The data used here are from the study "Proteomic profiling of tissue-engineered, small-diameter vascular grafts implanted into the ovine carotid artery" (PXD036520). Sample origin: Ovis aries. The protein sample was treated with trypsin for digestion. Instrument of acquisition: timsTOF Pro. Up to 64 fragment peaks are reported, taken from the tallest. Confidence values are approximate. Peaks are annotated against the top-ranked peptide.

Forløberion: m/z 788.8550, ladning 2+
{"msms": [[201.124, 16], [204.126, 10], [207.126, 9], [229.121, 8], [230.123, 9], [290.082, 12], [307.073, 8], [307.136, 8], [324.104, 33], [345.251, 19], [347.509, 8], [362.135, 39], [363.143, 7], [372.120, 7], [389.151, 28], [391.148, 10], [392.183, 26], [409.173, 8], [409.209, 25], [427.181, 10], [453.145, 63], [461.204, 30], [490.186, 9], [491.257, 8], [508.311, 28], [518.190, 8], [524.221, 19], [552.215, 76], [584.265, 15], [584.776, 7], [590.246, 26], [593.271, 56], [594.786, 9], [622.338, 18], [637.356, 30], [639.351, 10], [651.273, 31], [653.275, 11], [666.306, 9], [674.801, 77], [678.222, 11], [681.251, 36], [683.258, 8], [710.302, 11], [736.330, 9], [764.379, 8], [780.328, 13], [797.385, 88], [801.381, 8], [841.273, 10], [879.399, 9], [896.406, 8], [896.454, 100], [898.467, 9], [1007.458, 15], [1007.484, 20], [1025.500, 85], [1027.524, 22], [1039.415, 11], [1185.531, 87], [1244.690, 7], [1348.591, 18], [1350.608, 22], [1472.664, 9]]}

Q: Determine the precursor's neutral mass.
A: The calculation (m/z − 1.00728) × 2 returns 1575.695 Da.

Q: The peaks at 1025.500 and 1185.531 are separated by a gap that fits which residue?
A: A residue mass of 160.031, that of cysteine (C) with carbamidomethylation, matches the observed gap of 160.031.

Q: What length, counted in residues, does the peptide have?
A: Residue count: 12.

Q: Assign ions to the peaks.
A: a2 at 201.124, b2 at 229.121, internal C(cam)E at 290.082, internal YC(cam) at 324.104, y3 at 345.251, internal C(cam)EV at 389.151, b3 at 392.183, internal YC(cam)E at 453.145, y4 at 508.311, internal EVC(cam)E at 518.190, a4 at 524.221, b4 at 552.215, y9-H2O 2+ at 584.265, y9 2+ at 593.271, y5 at 637.356, y10 2+ at 674.801, b5 at 681.251, b6 at 780.328, y6 at 797.385, y7 at 896.454, y8-H2O at 1007.484, y8 at 1025.500, y9 at 1185.531, y10 at 1348.591

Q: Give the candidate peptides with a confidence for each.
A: DIYC(cam)EVC(cam)EYVVK (almost certain, 99%)